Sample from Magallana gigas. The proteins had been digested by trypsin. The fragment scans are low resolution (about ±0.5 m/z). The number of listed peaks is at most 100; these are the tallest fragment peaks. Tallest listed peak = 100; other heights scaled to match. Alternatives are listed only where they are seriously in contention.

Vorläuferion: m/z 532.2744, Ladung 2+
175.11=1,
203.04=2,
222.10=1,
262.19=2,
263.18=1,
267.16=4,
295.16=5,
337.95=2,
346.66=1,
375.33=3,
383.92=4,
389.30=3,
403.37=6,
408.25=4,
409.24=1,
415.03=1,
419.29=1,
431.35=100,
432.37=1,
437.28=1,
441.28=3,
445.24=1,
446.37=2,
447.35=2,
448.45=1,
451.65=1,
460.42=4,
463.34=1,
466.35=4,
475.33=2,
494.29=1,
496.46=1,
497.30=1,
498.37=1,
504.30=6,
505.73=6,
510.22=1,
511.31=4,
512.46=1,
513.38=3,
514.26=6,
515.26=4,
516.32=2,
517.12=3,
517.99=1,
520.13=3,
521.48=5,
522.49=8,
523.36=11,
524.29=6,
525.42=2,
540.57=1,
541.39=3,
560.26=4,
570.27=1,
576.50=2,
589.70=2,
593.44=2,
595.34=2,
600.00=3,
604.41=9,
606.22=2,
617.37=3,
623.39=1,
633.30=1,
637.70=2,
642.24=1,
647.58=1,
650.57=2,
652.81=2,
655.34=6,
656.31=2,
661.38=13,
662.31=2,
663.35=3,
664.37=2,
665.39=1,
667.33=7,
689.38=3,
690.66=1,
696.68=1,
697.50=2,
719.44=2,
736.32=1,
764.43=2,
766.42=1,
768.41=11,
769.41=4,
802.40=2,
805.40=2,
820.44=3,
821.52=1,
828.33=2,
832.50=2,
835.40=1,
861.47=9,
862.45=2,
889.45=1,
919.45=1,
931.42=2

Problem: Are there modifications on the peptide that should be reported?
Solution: No, none.

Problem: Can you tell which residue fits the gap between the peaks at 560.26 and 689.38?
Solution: The gap equals 129.12 and corresponds to glutamate (E), which has a residue mass of 129.04.

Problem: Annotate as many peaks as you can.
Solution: y2 +SR (262.19), y3 +I (375.33), y4 +E (504.30), y5 +L (617.37), y7 +PF (861.47), y7^2 (431.35), b5 (560.26), b6 +E (689.38), a6 (661.38), p-H2O^2 (523.36), y7 iso1 (862.45)

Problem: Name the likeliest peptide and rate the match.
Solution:
1) SDPFLEISR 99%

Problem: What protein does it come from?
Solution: Copine-3 (CGI_10011897, K1PQ79), residues 520 to 528 (not unique: other genes encoding it, 2).

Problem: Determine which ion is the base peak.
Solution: The ion observed at m/z 431.35 is y7^2. It represents the last 7 residues (PFLEISR), charge 2+.